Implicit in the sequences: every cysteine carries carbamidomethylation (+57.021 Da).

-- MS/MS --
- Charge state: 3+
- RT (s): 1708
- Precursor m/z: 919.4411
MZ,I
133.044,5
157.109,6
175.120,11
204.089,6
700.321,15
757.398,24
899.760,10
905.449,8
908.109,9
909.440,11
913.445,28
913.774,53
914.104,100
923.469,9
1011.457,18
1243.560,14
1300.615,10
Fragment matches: y1+ at 175.120 | y9+ at 923.469 | y14++ at 757.398 | y25++ at 1300.615 | b13++ at 700.321 | y1-H2O+ at 157.109 | y9-H2O+ at 905.449 | prec-H2O+++ at 913.445 | prec-NH3+++ at 913.774 | prec-NH3+++ isotope at 914.104
Possible identities:
1. RPNASENQSSGDRPSLHPSSASAFTR (toss-up, 60%)
Observed mass: 2755.301 Da

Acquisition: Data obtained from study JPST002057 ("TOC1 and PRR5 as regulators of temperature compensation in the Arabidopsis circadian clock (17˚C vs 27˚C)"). Sample species: Arabidopsis thaliana. Peptides were produced with trypsin as the protease. The measurements used Orbitrap Exploris 480 as the mass spectrometer and HCD for fragmentation.